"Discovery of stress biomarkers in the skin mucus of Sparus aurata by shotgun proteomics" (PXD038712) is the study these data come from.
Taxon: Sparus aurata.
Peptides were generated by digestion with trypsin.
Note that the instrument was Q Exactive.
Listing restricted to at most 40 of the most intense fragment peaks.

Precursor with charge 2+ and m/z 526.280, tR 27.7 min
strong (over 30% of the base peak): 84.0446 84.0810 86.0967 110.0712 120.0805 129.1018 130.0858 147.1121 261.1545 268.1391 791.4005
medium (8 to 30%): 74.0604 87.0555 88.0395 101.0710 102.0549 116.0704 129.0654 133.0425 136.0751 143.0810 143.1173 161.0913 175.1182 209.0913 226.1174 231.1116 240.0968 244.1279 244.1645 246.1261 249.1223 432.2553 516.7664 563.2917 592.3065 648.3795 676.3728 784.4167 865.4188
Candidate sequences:
- [Gln->pyro-Glu]-QRPPTIDNK [almost certain]
PTMs: cyclisation to pyroglutamate on the N-terminus
Formula: C45H74N14O15
Explained intensity: 62%
Cleavages seen: 5 of 8
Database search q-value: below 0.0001
Source protein: Poly [ADP-ribose] polymerase (PARP3, A0A671UE98)
Taxon: Sparus aurata
Observed mass: 1050.545 Da
Residues whose order the peaks leave open: Q1-R2, P3-T5
Fragment ions: [(74.0604, "imm. T"), (84.0446, "a_1"), (84.0810, "imm. K-NH3"), (86.0967, "imm. L/I"), (87.0555, "imm. N"), (88.0395, "imm. D"), (101.0710, "imm. Q"), (129.1018, "y_1-H2O"), (130.0858, "y_1-NH3"), (147.1121, "y_1"), (244.1279, "y_2-NH3"), (261.1545, "y_2"), (268.1391, "b_2"), (563.2917, "b_5"), (648.3795, "a_6"), (676.3728, "b_6"), (784.4167, "y_7"), (791.4005, "b_7")]